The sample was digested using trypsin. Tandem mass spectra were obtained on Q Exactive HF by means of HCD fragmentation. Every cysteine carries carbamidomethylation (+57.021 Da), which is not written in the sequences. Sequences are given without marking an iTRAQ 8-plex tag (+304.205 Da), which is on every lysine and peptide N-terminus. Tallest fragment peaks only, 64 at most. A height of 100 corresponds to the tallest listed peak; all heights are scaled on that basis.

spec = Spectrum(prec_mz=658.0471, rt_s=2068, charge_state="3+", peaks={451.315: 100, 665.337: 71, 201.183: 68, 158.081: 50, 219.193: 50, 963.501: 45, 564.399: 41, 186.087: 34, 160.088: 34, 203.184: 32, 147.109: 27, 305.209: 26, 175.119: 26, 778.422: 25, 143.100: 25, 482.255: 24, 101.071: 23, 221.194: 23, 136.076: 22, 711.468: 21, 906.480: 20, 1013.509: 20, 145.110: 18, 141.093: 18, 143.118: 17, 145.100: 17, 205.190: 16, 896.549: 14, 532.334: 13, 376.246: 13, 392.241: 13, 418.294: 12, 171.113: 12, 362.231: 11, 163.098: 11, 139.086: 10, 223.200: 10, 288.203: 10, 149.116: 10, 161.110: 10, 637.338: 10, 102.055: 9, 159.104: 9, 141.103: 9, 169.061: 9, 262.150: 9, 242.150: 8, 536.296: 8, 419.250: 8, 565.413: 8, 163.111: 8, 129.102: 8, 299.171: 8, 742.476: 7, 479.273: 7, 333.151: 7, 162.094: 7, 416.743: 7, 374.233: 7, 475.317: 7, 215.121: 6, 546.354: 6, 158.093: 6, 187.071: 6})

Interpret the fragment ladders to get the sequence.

Charge 3+ and m/z 658.0471 put the neutral mass of the precursor at 1971.119 Da.

y series | from C-terminus | start H2O + H+ (19.018):
y1 451.315: +432.297 = K(+304.21)
y2 564.399: +113.084 = L/I
y3 711.468: +147.069 = F
y5 896.549: +185.081 = a gap that may be A + N, or G + Q (this step gives no order)
End of the y ladder to MH+: 1075.58 = an open gap

Stepping through the b ions from the N-terminus, beginning from a proton (1.007):
b1 392.241: +391.234 = S with the terminal +304.21
b2 479.273: +87.032 = S
b3 536.296: +57.023 = G
b4 665.337: +129.041 = E
b5 778.422: +113.085 = L/I
b6 906.480: +128.058 = Q
b7 963.501: +57.021 = G

Between the cleavages of b 963.501 and y 896.549, by the precursor mass: 113.08 = L/I

The steps fix SSGELQGL{185.081}FLK, where a mass stands for residues that they leave open. L stands for leucine or isoleucine, which have the same mass.

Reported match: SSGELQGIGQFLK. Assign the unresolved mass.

185.081: GQ, 185.080 by calculation
Its calculated mass is 1971.125 Da, and the precursor gives 1971.119.

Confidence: 99%
Fragment ions:
101.071: imm(Q)
102.055: imm(E)
299.171: LQG internal
305.209: whole tag
333.151: GQF internal
392.241: b1+
451.315: y1+
479.273: b2+
536.296: b3+
564.399: y2+
637.338: a4+
665.337: b4+
711.468: y3+
778.422: b5+
896.549: y5+
906.480: b6+
963.501: b7+